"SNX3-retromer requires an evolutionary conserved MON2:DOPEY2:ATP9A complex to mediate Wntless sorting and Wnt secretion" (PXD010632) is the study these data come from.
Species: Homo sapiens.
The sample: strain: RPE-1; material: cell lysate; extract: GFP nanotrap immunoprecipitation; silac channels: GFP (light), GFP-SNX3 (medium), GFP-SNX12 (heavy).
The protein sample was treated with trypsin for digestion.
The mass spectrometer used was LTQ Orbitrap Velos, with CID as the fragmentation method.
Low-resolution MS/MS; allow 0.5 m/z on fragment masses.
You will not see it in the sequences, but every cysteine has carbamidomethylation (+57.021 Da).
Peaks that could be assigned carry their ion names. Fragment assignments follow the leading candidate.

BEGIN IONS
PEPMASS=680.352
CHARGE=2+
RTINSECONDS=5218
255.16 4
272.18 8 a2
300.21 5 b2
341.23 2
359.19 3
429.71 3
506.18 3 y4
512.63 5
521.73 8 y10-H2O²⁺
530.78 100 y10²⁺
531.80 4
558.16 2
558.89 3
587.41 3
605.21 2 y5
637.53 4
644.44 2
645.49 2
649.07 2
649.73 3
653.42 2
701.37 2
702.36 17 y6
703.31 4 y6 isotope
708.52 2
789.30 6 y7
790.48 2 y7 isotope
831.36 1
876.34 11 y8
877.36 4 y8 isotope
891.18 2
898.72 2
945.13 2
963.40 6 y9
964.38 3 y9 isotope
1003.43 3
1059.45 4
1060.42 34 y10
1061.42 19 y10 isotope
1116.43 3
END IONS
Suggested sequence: WLPSSSPVTGYR[+10.0083], almost certain, 99%
Mods: a heavy SILAC label on R12
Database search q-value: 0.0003
Protein match: Fibronectin (FN1, P02751)
Residues: 1653-1664
Stretches of unproven order: W1-L2, T9-R12